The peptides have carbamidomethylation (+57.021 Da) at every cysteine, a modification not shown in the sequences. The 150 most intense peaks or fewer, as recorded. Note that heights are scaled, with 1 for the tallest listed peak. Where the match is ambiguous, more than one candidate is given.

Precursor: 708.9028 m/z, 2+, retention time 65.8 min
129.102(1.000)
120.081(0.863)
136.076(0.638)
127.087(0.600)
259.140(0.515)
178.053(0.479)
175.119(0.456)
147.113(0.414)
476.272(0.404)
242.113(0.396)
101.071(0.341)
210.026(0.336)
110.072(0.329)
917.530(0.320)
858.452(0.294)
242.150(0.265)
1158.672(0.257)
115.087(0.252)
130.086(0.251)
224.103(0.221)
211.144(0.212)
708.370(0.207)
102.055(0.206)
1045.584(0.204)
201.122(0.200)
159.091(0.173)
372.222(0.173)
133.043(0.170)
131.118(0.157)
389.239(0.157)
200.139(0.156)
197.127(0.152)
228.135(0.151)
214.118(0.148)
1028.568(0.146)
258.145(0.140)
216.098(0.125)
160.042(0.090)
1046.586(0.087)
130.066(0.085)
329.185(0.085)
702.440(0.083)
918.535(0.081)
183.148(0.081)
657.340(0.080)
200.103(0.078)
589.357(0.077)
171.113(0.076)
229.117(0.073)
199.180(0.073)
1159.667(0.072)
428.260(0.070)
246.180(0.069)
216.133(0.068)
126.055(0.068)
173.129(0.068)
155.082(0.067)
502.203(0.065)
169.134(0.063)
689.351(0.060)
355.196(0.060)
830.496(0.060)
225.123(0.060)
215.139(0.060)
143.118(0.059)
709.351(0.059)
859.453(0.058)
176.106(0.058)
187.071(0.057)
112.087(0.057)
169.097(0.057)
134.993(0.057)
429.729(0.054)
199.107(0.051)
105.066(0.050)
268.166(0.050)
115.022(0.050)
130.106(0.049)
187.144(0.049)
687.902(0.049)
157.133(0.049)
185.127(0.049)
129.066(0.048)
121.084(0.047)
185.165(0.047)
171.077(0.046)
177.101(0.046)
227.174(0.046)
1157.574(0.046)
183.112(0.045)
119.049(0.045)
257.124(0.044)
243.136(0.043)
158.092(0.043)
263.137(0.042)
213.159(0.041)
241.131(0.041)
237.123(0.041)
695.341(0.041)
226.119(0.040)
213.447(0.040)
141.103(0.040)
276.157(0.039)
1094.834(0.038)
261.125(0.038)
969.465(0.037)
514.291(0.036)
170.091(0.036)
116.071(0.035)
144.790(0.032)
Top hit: (+43.01)-SKLQSQLLSLEK, fairly high
Elemental formula: C61H109N17O21 | Error: -5.2 ppm | Matched intensity: 36% | Neutral mass: 1415.791 Da | Residues whose order the peaks leave open: S1-K2
Assignments: 101.07 (imm(Q)), 102.06 (imm(E)), 129.10 (y1-H2O), 130.09 (y1-NH3), 130.11 (y1-H2O M+1), 147.11 (y1), 241.13 (b2-H2O), 242.11 (b2-NH3), 258.15 (y2-H2O), 259.14 (b2), 276.16 (y2), 355.20 (b3-NH3), 372.22 (b3), 389.24 (y3), 476.27 (y4), 514.29 (y9-H2O++), 589.36 (y5), 702.44 (y6), 830.50 (y7), 917.53 (y8), 918.54 (y8 M+1), 1028.57 (b9), 1045.58 (y9), 1046.59 (y9 M+1), 1158.67 (y10), 1159.67 (y10 M+1)

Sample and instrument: The sample was prepared from Homo sapiens. Sample conditions: material: colon tissue; method: LC-MS/MS, Q Exactive HF. The digestion used trypsin. Fragmentation by HCD.